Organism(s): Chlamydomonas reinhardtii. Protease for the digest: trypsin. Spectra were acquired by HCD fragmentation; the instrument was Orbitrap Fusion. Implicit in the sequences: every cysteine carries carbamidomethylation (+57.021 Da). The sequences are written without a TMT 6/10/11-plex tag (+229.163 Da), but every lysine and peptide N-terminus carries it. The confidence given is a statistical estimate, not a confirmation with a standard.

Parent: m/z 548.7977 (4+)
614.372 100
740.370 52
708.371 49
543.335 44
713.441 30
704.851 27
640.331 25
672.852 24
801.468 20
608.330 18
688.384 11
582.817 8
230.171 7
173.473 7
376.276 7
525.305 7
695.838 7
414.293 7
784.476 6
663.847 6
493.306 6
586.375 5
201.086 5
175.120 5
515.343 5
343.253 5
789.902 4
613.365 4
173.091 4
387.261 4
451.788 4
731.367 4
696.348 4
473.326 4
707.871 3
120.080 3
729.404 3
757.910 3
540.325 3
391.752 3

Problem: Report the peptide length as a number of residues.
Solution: Residue count: 15.

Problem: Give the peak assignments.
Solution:
614.372 b4
740.370 y10++
708.371 y10-CH4SO++
543.335 b3
713.441 b5
704.851 y9++
640.331 y8++
672.852 y9-CH4SO++
608.330 y8-CH4SO++
582.817 y7++
230.171 tag ion
525.305 y6++
414.293 b2
784.476 b6
493.306 y6-CH4SO++
586.375 a4
201.086 int(AE)
175.120 y1
515.343 a3
343.253 b1
789.902 y11++
173.091 int(AE-CO)
387.261 y4++
451.788 y5++
731.367 y10-H2O++
757.910 y11-CH4SO++

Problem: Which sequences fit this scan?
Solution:
- IAEAVAEDDM[+15.9949]EQLKR | almost certain

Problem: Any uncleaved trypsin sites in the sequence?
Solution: Missed sites: 1, after K14.

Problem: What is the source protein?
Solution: Ion transport domain-containing protein (CHLRE_09g390578v5, A0A2K3DE40), residues 261 to 275.